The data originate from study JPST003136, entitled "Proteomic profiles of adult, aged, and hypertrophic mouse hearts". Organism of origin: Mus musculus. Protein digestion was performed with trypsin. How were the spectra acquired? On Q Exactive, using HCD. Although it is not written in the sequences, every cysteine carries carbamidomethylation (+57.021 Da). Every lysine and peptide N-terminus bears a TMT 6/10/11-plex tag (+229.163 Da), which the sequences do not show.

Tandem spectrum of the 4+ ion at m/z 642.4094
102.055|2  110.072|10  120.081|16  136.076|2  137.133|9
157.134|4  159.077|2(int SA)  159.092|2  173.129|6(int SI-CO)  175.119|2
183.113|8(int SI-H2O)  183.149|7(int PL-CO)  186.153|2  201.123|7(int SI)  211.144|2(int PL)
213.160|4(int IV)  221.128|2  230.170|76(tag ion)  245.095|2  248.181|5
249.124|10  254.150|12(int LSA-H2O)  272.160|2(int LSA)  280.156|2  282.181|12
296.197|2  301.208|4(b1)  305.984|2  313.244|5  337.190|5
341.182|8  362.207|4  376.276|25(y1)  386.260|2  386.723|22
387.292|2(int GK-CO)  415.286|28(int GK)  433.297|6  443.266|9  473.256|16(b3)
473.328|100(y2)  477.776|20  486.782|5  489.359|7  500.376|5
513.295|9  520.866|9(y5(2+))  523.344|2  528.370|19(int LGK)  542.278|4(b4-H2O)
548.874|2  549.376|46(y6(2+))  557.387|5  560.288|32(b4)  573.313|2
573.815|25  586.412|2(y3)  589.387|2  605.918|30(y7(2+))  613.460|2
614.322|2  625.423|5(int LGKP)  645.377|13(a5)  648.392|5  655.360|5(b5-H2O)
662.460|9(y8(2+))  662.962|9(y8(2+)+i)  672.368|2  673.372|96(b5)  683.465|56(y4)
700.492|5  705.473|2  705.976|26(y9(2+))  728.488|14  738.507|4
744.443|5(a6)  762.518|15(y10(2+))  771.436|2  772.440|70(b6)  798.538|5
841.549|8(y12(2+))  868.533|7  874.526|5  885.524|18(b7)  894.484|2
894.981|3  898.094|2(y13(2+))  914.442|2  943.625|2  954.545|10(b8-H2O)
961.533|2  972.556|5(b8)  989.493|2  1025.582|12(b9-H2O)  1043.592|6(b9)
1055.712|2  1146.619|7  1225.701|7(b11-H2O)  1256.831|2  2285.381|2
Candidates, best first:
- AGDSIVLSAISILGKPLPK (0.99)
Molecular formula: C110[13C]12H211N24[15N]3O31
Monoisotopic mass: 2565.6078 Da
Intensity explained: 72%
Bond coverage: 17 of 18
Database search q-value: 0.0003
Source protein: Titin (Ttn, A2ASS6)
Residues the ladder does not order: G2-D3